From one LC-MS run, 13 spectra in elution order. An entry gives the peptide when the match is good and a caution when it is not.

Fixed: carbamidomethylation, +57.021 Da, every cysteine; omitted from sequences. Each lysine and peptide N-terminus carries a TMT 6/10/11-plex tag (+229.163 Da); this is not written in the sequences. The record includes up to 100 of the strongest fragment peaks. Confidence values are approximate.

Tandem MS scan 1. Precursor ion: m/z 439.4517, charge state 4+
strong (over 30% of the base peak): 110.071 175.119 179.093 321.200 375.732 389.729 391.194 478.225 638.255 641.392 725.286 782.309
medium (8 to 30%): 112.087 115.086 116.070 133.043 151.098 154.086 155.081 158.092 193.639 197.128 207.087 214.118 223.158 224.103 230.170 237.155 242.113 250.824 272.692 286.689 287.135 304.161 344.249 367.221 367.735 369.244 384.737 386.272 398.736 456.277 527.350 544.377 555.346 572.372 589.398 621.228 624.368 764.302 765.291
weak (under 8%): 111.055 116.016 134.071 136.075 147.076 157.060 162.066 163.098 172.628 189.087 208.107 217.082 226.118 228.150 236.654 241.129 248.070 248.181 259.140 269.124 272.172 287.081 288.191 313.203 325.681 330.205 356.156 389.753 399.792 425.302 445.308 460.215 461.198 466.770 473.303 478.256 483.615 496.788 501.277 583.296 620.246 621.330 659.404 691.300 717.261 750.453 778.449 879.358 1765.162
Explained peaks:
* 175.119 = y(1) +R
* 304.161 = y(2) +E
* 391.194 = y(3) +S
* 478.225 = y(4) +S
* 638.255 = y(5) +C
* 725.286 = y(6) +S
* 782.309 = y(7) +G
* 879.358 = y(8) +P
* 386.272 = b(1) +R
* 193.639 = b(1)++
* 473.303 = b(2) +S
* 237.155 = b(2)++
* 572.372 = b(3) +V
* 286.689 = b(3)++
* 158.092 = y(1)-NH3
* 287.135 = y(2)-NH3
* 460.215 = y(4)-H2O
* 461.198 = y(4)-NH3
* 620.246 = y(5)-H2O
* 621.228 = y(5)-NH3
* 764.302 = y(7)-H2O
* 456.277 = b(2)-NH3
* 228.150 = b(2)-H2O++
* 555.346 = b(3)-NH3
* 641.392 = b(4)-H3PO4
* 321.200 = b(4)-H3PO4++
* 778.449 = b(5)-H3PO4
* 389.729 = b(5)-H3PO4++
* 466.770 = b(7)-H3PO4++
* 445.308 = a(2)
* 544.377 = a(3)
* 155.081 = internal-PG
* 189.087 = internal-SE-CO
* 217.082 = internal-SE
* 224.103 = internal-PGS-H2O
* 242.113 = internal-PGS
* 248.070 = internal-SC
* 110.071 = imm. H
* 112.087 = imm. R-NH3
* 133.043 = imm. C(cam)
* 230.170 = tag ion
Candidates:
1. RSVS[Phospho]HPGSCSSER (0.99)
Share of listed intensity explained: 62% | Bonds covered: 11 of 12 | From protein: Pleckstrin homology domain-containing family A member 3 (PLEKHA3, Q9HB20) | Protein positions: 208-220 | Organism: Homo sapiens

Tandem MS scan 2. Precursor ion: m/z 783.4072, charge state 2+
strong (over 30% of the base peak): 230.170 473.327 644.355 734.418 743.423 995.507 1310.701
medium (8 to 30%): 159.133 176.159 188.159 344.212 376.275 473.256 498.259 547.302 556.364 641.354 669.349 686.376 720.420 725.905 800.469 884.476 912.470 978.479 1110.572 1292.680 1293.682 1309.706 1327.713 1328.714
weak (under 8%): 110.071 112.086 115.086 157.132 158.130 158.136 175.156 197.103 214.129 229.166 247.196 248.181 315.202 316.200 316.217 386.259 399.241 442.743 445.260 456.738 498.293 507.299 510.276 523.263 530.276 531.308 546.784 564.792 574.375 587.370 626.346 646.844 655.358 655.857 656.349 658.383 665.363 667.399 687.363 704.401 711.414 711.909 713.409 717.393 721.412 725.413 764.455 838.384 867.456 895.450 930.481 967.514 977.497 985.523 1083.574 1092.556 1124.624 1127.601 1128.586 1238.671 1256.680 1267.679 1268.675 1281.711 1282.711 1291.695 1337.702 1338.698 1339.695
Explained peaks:
* 376.275 = y(1) +K
* 473.327 = y(2) +P
* 344.212 = b(1) +N
* 473.256 = b(2) +E
* 530.276 = b(3) +G
* 686.376 = b(4) +R
* 912.470 = b(6) +PE
* 456.738 = b(6)++
* 556.364 = y(3)-H3PO4
* 498.293 = y(7)-H3PO4++
* 1124.624 = y(8)-H3PO4
* 669.349 = b(4)-NH3
* 895.450 = b(6)-NH3
* 995.507 = b(7)-H3PO4
* 498.259 = b(7)-H3PO4++
* 1092.556 = b(8)-H3PO4
* 546.784 = b(8)-H3PO4++
* 316.217 = a(1)
* 445.260 = a(2)
* 658.383 = a(4)
* 884.476 = a(6)
* 734.418 = p-H3PO4++
* 214.129 = internal-GR
* 112.086 = imm. R-NH3
* 230.170 = tag ion
Candidates:
1. NEGRPET[Phospho]PK (0.99)
Share of listed intensity explained: 50% | Bonds covered: 7 of 8 | From protein: Nipped-B-like protein (NIPBL, Q6KC79) | Protein positions: 751-759 | Organism: Homo sapiens

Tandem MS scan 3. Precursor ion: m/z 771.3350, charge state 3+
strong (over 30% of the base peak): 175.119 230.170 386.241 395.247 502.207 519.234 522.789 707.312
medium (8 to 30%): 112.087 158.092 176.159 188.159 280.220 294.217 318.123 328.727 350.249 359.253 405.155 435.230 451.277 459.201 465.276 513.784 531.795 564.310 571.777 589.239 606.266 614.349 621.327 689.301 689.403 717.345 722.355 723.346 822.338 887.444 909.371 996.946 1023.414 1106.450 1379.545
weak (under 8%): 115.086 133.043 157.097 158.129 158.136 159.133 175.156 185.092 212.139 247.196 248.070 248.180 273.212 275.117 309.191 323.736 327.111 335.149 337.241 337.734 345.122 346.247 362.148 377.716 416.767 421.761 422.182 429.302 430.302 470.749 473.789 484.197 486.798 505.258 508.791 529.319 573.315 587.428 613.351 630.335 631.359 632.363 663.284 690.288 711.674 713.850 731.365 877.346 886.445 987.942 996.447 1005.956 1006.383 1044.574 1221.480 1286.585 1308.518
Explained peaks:
* 175.119 = y(1) +R
* 335.149 = y(2) +C
* 422.182 = y(3) +S
* 519.234 = y(4) +P
* 606.266 = y(5) +S
* 707.312 = y(6) +T
* 822.338 = y(7) +D
* 909.371 = y(8) +S
* 1023.414 = y(9) +N
* 587.428 = b(1) +K
* 294.217 = b(1)++
* 377.716 = b(2)++ +S[Phospho]
* 435.230 = b(3)++ +D
* 470.749 = b(4)++ +A
* 571.777 = b(6)++ +SD
* 158.092 = y(1)-NH3
* 318.123 = y(2)-NH3
* 405.155 = y(3)-NH3
* 502.207 = y(4)-NH3
* 589.239 = y(5)-NH3
* 689.301 = y(6)-H2O
* 690.288 = y(6)-NH3
* 1006.383 = y(9)-NH3
* 1106.450 = y(10)-CH4SO
* 1221.480 = y(11)-CH4SO
* 1308.518 = y(12)-CH4SO
* 1379.545 = y(13)-CH4SO
* 328.727 = b(2)-H3PO4++
* 386.241 = b(3)-H3PO4++
* 421.761 = b(4)-H3PO4++
* 465.276 = b(5)-H3PO4++
* 505.258 = b(5)-H2O++
* 1044.574 = b(6)-H3PO4
* 522.789 = b(6)-H3PO4++
* 157.097 = internal-SP-CO
* 185.092 = internal-SP
* 248.070 = internal-SC
* 327.111 = internal-PSC-H2O
* 345.122 = internal-PSC
* 112.087 = imm. R-NH3
* 133.043 = imm. C(cam)
* 230.170 = tag ion
Candidates:
1. KS[Phospho]DASDM[Oxidation]NSDTSPSCR (0.99)
Share of listed intensity explained: 60% | Bonds covered: 14 of 15 | From protein: Proline and serine-rich protein 2 (PROSER2, Q86WR7) | Protein positions: 7-22 | Organism: Homo sapiens

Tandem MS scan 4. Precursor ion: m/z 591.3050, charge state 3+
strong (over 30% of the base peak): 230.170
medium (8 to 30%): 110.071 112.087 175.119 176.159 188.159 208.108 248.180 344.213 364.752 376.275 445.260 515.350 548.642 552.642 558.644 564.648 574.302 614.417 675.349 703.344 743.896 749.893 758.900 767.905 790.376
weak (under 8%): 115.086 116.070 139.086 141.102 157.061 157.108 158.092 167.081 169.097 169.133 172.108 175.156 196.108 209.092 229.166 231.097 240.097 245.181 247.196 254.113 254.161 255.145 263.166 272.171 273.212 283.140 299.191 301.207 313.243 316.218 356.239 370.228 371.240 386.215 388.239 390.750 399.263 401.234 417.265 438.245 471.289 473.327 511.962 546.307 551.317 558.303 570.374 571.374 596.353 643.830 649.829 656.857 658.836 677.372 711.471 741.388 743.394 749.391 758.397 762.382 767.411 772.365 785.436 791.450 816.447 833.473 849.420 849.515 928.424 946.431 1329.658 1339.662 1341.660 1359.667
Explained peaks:
* 376.275 = y(1) +K
* 364.752 = y(4)++ +PVR
* 344.213 = b(1) +N
* 445.260 = b(2) +T
* 574.302 = b(3) +E
* 703.344 = b(4) +E
* 790.376 = b(5) +S
* 515.350 = y(2)-NH3
* 614.417 = y(3)-NH3
* 711.471 = y(4)-NH3
* 356.239 = y(4)-NH3++
* 399.263 = y(5)-H3PO4++
* 772.365 = b(5)-H2O
* 946.431 = b(7)-H3PO4
* 649.829 = b(10)-H3PO4++
* 316.218 = a(1)
* 417.265 = a(2)
* 546.307 = a(3)
* 675.349 = a(4)
* 762.382 = a(5)
* 558.644 = p-H3PO4+++
* 112.087 = imm. R-NH3
* 230.170 = tag ion
Candidates:
1. NTEESSS[Phospho]PVRK (0.98)
Share of listed intensity explained: 43% | Bonds covered: 7 of 10 | From protein: Zinc finger CCCH domain-containing protein 13 (ZC3H13, Q5T200) | Protein positions: 104-114 | Organism: Homo sapiens

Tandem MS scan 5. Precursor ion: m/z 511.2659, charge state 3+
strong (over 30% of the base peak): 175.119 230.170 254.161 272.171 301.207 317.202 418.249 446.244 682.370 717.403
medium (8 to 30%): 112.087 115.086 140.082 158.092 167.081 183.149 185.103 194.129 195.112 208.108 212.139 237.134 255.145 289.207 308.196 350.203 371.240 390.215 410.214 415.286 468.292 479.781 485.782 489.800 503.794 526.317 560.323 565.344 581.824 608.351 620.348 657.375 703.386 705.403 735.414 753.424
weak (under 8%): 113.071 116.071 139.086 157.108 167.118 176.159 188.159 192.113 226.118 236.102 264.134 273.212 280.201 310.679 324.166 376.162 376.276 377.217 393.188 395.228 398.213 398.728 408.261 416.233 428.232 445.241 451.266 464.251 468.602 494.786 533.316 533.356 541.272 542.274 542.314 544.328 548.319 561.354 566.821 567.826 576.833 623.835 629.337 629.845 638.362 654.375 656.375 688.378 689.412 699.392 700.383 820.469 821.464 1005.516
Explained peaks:
* 175.119 = y(1) +R
* 272.171 = y(2) +P
* 317.202 = b(1) +S
* 446.244 = b(2) +E
* 699.392 = b(4) +PR
* 350.203 = b(4)++
* 398.728 = b(5)++ +P
* 503.794 = b(7)++ +PI
* 157.108 = y(1)-H2O
* 158.092 = y(1)-NH3
* 254.161 = y(2)-H2O
* 255.145 = y(2)-NH3
* 638.362 = y(6)-H3PO4
* 735.414 = y(7)-H3PO4
* 428.232 = b(2)-H2O
* 682.370 = b(4)-NH3
* 390.215 = b(5)-NH3++
* 494.786 = b(7)-H2O++
* 581.824 = b(9)-H3PO4++
* 289.207 = a(1)
* 418.249 = a(2)
* 167.118 = internal-PP-CO
* 195.112 = internal-PP
* 308.196 = internal-PPI
* 395.228 = internal-PPIS
* 561.354 = internal-PRPPI
* 112.087 = imm. R-NH3
* 230.170 = tag ion
Candidates:
1. SEPRPPISS[Phospho]PR (0.95)
Share of listed intensity explained: 52% | Bonds covered: 7 of 10 | From protein: Rab11 family-interacting protein 1 (RAB11FIP1, Q6WKZ4) | Protein positions: 521-531 | Organism: Homo sapiens

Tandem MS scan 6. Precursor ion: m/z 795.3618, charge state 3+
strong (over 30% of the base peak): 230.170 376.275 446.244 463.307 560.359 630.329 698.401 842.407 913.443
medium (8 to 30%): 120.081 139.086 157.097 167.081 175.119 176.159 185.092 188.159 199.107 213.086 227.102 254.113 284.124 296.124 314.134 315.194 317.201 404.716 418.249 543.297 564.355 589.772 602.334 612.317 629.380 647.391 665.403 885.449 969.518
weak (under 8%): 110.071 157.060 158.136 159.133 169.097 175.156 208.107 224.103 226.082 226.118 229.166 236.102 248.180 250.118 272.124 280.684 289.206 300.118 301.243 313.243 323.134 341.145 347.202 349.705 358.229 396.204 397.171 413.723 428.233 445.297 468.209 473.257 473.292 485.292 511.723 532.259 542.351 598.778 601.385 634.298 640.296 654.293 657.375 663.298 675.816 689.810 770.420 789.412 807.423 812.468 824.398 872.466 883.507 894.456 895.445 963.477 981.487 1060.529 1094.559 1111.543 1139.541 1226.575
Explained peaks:
* 376.275 = y(1) +K
* 463.307 = y(2) +S
* 560.359 = y(3) +P
* 280.684 = y(3)++
* 647.391 = y(4) +S
* 807.423 = y(5) +C
* 894.456 = y(6) +S
* 317.201 = b(1) +S
* 446.244 = b(2) +E
* 543.297 = b(3) +P
* 630.329 = b(4) +S
* 842.407 = b(6) +PD
* 913.443 = b(7) +A
* 1139.541 = b(9) +PE
* 1226.575 = b(10) +S
* 445.297 = y(2)-H2O
* 542.351 = y(3)-H2O
* 629.380 = y(4)-H2O
* 315.194 = y(4)-H2O++
* 789.412 = y(5)-H2O
* 963.477 = y(7)-H3PO4
* 1060.529 = y(8)-H3PO4
* 428.233 = b(2)-H2O
* 612.317 = b(4)-H2O
* 824.398 = b(6)-H2O
* 289.206 = a(1)
* 418.249 = a(2)
* 602.334 = a(4)
* 885.449 = a(7)
* 1111.543 = a(9)
* 157.097 = internal-PS-CO
* 167.081 = internal-PS-H2O
* 169.097 = internal-AP
* 185.092 = internal-PS
* 199.107 = internal-EP-CO
* 213.086 = internal-PD
* 227.102 = internal-EP
* 254.113 = internal-SPS-H2O
* 272.124 = internal-SPS
* 284.124 = internal-PDA
* 296.124 = internal-EPS-H2O
* 300.118 = internal-SPD
* 314.134 = internal-EPS
* 397.171 = internal-PSPD
* 468.209 = internal-PSPDA
* 230.170 = tag ion
Candidates:
1. SEPSPDAPESPS[Phospho]SCSPSK (0.50)
2. SEPSPDAPES[Phospho]PSSCSPSK (0.45)
From protein: NHS-like protein 1 (NHSL1, Q5SYE7) | Protein positions: 1458-1475 | Organism: Homo sapiens

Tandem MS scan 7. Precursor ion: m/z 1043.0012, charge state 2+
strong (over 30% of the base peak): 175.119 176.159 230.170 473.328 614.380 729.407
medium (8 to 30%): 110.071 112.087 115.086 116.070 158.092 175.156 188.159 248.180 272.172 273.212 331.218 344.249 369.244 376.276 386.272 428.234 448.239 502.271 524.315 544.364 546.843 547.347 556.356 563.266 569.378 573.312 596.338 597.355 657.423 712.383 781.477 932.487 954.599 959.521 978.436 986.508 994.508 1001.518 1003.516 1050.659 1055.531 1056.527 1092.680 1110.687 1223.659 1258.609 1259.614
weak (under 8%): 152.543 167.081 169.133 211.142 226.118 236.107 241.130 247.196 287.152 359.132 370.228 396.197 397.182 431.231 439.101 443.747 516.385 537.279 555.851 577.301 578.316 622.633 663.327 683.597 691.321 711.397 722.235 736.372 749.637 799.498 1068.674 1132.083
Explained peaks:
* 175.119 = y(1) +R
* 431.231 = y(3) +QQ
* 502.271 = y(4) +A
* 573.312 = y(5) +A
* 736.372 = y(6) +Y
* 932.487 = y(8) +PV
* 386.272 = b(1) +R
* 614.380 = b(3) +LD
* 729.407 = b(4) +D
* 986.508 = b(6) +QE
* 158.092 = y(1)-NH3
* 1001.518 = y(9)-H3PO4
* 1258.609 = y(11)-H3PO4
* 597.355 = b(3)-NH3
* 711.397 = b(4)-H2O
* 712.383 = b(4)-NH3
* 1055.531 = b(7)-H3PO4
* 112.087 = imm. R-NH3
* 230.170 = tag ion
* 1259.614 = y(11)-H3PO4 13C
Candidates:
1. RLDDQES[Phospho]PVYAAQQR (0.99)
Share of listed intensity explained: 35% | Bonds covered: 10 of 14 | From protein: Paired amphipathic helix protein Sin3a (SIN3A, Q96ST3) | Protein positions: 4-18 | Organism: Homo sapiens

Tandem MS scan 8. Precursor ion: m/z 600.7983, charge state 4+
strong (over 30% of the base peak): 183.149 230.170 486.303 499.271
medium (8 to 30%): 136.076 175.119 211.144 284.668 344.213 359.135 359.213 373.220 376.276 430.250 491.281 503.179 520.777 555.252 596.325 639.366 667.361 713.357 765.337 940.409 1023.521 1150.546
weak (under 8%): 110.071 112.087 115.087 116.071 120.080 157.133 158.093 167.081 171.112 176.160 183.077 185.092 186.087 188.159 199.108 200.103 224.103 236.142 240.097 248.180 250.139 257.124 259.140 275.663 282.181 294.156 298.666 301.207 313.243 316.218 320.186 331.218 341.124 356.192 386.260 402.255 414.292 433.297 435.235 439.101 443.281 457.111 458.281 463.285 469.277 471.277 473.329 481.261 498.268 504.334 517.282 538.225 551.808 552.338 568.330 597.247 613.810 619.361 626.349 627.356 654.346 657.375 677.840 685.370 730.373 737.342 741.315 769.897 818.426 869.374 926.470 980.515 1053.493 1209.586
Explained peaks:
* 175.119 = y(1) +R
* 373.220 = y(3) +PT
* 486.303 = y(4) +L
* 730.373 = y(6) +ED
* 520.777 = y(9)++ +PGR
* 613.810 = y(11)++ +GE
* 677.840 = y(12)++ +Q
* 713.357 = y(13)++ +A
* 769.897 = y(14)++ +L
* 818.426 = y(15)++ +P
* 359.213 = b(1) +E
* 430.250 = b(2) +A
* 597.247 = b(3) +S[Phospho]
* 765.337 = b(5) +PA
* 158.093 = y(1)-NH3
* 259.140 = y(2)-NH3
* 356.192 = y(3)-NH3
* 469.277 = y(4)-NH3
* 926.470 = y(8)-NH3
* 1023.521 = y(9)-NH3
* 1209.586 = y(11)-NH3
* 499.271 = b(3)-H3PO4
* 596.325 = b(4)-H3PO4
* 667.361 = b(5)-H3PO4
* 331.218 = a(1)
* 402.255 = a(2)
* 737.342 = a(5)
* 171.112 = internal-PT-CO
* 183.149 = internal-PL-CO
* 186.087 = internal-QG
* 199.108 = internal-PT
* 200.103 = internal-AQ
* 211.144 = internal-PL
* 257.124 = internal-AQG
* 282.181 = internal-APL
* 555.252 = internal-PGRED
* 112.087 = imm. R-NH3
* 230.170 = tag ion
Candidates:
1. EAS[Phospho]PAPLAQGEPGREDLPTR (0.99)
Share of listed intensity explained: 58% | Bonds covered: 13 of 19 | From protein: PHD and RING finger domain-containing protein 1 (PHRF1, Q9P1Y6) | Protein positions: 1200-1219 | Organism: Homo sapiens

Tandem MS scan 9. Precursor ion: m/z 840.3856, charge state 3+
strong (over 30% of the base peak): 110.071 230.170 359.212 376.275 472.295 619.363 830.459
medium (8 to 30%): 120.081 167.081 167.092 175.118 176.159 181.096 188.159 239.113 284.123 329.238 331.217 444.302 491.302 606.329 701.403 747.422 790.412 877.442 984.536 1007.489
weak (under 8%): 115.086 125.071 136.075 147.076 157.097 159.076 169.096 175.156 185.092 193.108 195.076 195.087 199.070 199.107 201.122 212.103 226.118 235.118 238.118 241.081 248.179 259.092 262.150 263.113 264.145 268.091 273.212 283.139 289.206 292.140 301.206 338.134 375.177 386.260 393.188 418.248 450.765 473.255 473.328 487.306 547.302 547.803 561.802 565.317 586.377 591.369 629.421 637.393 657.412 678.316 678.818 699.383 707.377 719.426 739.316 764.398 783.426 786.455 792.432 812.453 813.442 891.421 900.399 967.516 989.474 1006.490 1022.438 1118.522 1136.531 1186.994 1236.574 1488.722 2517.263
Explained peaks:
* 376.275 = y(1) +K
* 491.302 = y(2) +D
* 606.329 = y(3) +D
* 707.377 = y(4) +T
* 359.212 = b(1) +E
* 472.295 = b(2) +L
* 619.363 = b(3) +F
* 747.422 = b(4) +Q
* 790.412 = y(5)-CH4SO
* 877.442 = y(6)-CH4SO
* 1006.490 = y(7)-CH4SO
* 1236.574 = y(9)-CH4SO
* 739.316 = y(11)-NH3++
* 830.459 = b(5)-H3PO4
* 984.536 = b(7)-H3PO4
* 331.217 = a(1)
* 444.302 = a(2)
* 591.369 = a(3)
* 719.426 = a(4)
* 167.092 = internal-GH-CO
* 195.087 = internal-GH
* 239.113 = internal-HT
* 241.081 = internal-EE-H2O
* 259.092 = internal-EE
* 292.140 = internal-PGH
* 393.188 = internal-PGHT
* 110.071 = imm. H
* 120.081 = imm. F
* 230.170 = tag ion
* 1007.489 = y(7)-CH4SO 13C
Candidates:
1. ELFQT[Phospho]PGHTEESM[Oxidation]TDDK (0.80)
2. ELFQTPGHT[Phospho]EESM[Oxidation]TDDK (0.10)
3. ELFQTPGHTEES[Phospho]M[Oxidation]TDDK (0.10)
From protein: Proliferation marker protein Ki-67 (MKI67, P46013) | Organism: Homo sapiens

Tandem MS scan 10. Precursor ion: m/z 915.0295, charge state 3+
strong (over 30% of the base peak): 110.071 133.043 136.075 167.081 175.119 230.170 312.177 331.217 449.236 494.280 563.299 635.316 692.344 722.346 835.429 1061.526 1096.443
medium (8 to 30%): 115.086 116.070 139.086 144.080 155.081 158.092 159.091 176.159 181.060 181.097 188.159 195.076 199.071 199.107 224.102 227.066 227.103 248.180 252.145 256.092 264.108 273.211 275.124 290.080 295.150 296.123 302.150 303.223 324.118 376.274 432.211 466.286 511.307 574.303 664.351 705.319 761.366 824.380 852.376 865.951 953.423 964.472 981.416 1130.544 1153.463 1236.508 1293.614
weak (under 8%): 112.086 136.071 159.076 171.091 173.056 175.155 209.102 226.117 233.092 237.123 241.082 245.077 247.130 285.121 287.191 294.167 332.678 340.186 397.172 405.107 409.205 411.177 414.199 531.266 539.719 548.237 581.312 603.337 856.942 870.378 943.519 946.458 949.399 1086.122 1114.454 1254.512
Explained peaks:
* 175.119 = y(1) +R
* 312.177 = y(2) +H
* 449.236 = y(3) +H
* 635.316 = y(4) +W
* 722.346 = y(5) +S
* 835.429 = y(6) +I
* 964.472 = y(7) +E
* 1061.526 = y(8) +P
* 531.266 = y(8)++
* 331.217 = b(1) +T
* 494.280 = b(2) +Y
* 581.312 = b(3) +S
* 870.378 = b(5) +EC
* 1114.454 = b(7) +ED
* 158.092 = y(1)-NH3
* 294.167 = y(2)-H2O
* 295.150 = y(2)-NH3
* 432.211 = y(3)-NH3
* 705.319 = y(5)-NH3
* 946.458 = y(7)-H2O
* 1130.544 = y(9)-H3PO4
* 1293.614 = y(10)-H3PO4
* 563.299 = b(3)-H2O
* 692.344 = b(4)-H2O
* 852.376 = b(5)-H2O
* 981.416 = b(6)-H2O
* 1096.443 = b(7)-H2O
* 1153.463 = b(8)-H2O
* 1254.512 = b(9)-H3PO4
* 303.223 = a(1)
* 466.286 = a(2)
* 173.056 = internal-DG
* 199.107 = internal-PE-CO
* 227.066 = internal-ED-H2O
* 227.103 = internal-PE
* 245.077 = internal-ED
* 247.130 = internal-HH-CO
* 275.124 = internal-HH
* 290.080 = internal-EC
* 340.186 = internal-PEI
* 405.107 = internal-CED
* 411.177 = internal-SWH
* 548.237 = internal-SWHH
* 110.071 = imm. H
* 112.086 = imm. R-NH3
* 133.043 = imm. C(cam)
* 136.075 = imm. Y
* 159.091 = imm. W
* 230.170 = tag ion
Candidates:
1. TYSECEDGT[Phospho]YS[Phospho]PEISWHHR (0.50)
2. TYS[Phospho]ECEDGTYS[Phospho]PEISWHHR (0.45)
From protein: Phosphatidylserine synthase 1 (PTDSS1, P48651) | Protein positions: 415-433 | Organism: Homo sapiens

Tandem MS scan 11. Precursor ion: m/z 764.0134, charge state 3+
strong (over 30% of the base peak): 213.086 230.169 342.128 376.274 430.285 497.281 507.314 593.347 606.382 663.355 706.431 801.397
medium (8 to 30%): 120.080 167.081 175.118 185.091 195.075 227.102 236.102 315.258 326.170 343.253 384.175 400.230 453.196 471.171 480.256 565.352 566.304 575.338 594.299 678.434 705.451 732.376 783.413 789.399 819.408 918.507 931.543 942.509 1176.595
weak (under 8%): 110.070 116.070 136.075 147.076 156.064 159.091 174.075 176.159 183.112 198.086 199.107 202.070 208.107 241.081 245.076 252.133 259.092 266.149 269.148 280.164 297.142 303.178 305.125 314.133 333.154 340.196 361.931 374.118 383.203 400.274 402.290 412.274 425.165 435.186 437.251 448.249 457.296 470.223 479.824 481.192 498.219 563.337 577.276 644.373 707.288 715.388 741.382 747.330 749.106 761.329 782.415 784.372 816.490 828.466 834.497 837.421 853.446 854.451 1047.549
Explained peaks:
* 175.118 = y(1) +R
* 303.178 = y(2) +Q
* 400.230 = y(3) +P
* 497.281 = y(4) +P
* 761.329 = y(6) +PS[Phospho]
* 343.253 = b(1) +I
* 430.285 = b(2) +S
* 593.347 = b(3) +Y
* 706.431 = b(4) +I
* 918.507 = b(6) +PD
* 1047.549 = b(7) +E
* 1176.595 = b(8) +E
* 383.203 = y(3)-NH3
* 480.256 = y(4)-NH3
* 566.304 = y(5)-H3PO4
* 663.355 = y(6)-H3PO4
* 412.274 = b(2)-H2O
* 575.338 = b(3)-H2O
* 315.258 = a(1)
* 402.290 = a(2)
* 565.352 = a(3)
* 678.434 = a(4)
* 185.091 = internal-PD-CO
* 213.086 = internal-PD
* 241.081 = internal-EE-H2O
* 245.076 = internal-DE
* 259.092 = internal-EE
* 326.170 = internal-IPD
* 342.128 = internal-PDE
* 374.118 = internal-DEE
* 471.171 = internal-PDEE
* 136.075 = imm. Y
* 230.169 = tag ion
Candidates:
1. ISYIPDEEVSS[Phospho]PS[Phospho]PPQR (0.85)
2. ISYIPDEEVS[Phospho]SPS[Phospho]PPQR (0.15)
Share of listed intensity explained: 56% | Bonds covered: 12 of 16 | From protein: Insulin-like growth factor 2 mRNA-binding protein 2 (IGF2BP2, Q9Y6M1) | Protein positions: 152-168 | Organism: Homo sapiens

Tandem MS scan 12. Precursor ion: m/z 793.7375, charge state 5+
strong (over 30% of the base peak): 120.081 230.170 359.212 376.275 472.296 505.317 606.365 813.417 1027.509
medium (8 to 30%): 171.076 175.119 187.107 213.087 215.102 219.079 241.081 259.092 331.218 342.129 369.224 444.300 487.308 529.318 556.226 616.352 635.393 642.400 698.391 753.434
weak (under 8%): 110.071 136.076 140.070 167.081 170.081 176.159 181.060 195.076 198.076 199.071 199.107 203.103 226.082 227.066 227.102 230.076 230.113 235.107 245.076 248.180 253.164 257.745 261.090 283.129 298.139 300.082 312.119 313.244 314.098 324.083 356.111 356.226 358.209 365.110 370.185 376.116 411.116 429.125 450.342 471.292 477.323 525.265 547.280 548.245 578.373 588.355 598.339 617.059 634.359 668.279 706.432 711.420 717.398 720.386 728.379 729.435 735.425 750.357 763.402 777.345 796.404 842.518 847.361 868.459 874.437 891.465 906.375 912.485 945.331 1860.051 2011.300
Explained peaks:
* 376.275 = y(1) +K
* 505.317 = y(2) +E
* 253.164 = y(2)++
* 606.365 = y(3) +T
* 753.434 = y(4) +F
* 868.459 = y(5) +D
* 359.212 = b(1) +E
* 472.296 = b(2) +I
* 698.391 = b(4) +PE
* 813.417 = b(5) +D
* 912.485 = b(6) +V
* 1027.509 = b(7) +D
* 487.308 = y(2)-H2O
* 588.355 = y(3)-H2O
* 735.425 = y(4)-H2O
* 331.218 = a(1)
* 444.300 = a(2)
* 187.107 = internal-DV-CO
* 199.107 = internal-PE-CO
* 215.102 = internal-DV
* 227.066 = internal-ED-H2O
* 227.102 = internal-PE
* 230.076 = internal-ND
* 241.081 = internal-EE-H2O
* 245.076 = internal-ED
* 259.092 = internal-EE
* 261.090 = internal-ME
* 342.129 = internal-PED
* 376.116 = internal-DME
* 556.226 = internal-PEDVD
* 598.339 = internal-EEK-H2O
* 616.352 = internal-EEK
* 120.081 = imm. F
* 230.170 = tag ion
Candidates:
1. EIPEDVDMEEEKES[Phospho]EDS[Phospho]DEENDFTEK (0.90)
Share of listed intensity explained: 70% | Bonds covered: 11 of 25 | From protein: WD repeat-containing protein 75 (WDR75, Q8IWA0) | Protein positions: 766-791 | Organism: Homo sapiens

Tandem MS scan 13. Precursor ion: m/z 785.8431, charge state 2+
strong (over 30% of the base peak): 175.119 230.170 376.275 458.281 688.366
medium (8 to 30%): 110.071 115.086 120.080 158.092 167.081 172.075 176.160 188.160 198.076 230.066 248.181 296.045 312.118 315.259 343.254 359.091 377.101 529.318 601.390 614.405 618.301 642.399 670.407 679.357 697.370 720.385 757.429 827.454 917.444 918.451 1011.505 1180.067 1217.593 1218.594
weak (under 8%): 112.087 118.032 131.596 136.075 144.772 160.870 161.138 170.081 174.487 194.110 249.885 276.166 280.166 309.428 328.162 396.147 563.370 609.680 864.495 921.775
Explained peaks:
* 175.119 = y(1) +R
* 276.166 = y(2) +T
* 343.254 = b(1) +L
* 458.281 = b(2) +D
* 529.318 = b(3) +A
* 642.399 = b(4) +L
* 757.429 = b(5) +D
* 158.092 = y(1)-NH3
* 315.259 = a(1)
* 614.405 = a(4)
* 112.087 = imm. R-NH3
* 120.080 = imm. F
* 230.170 = tag ion
Candidates:
1. LDALDS[Phospho]FGS[Phospho]TR (0.85)
2. LDALDS[Phospho]FGST[Phospho]R (0.10)
Share of listed intensity explained: 38% | Bonds covered: 7 of 10 | From protein: Zinc finger CCCH domain-containing protein 7B (ZC3H7B, Q9UGR2) | Protein positions: 359-369 | Organism: Homo sapiens

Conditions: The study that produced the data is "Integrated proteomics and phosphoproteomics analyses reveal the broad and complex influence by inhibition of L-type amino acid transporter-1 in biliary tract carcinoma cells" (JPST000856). The sample was prepared from Homo sapiens. Protease: trypsin. Spectrometer: Q Exactive.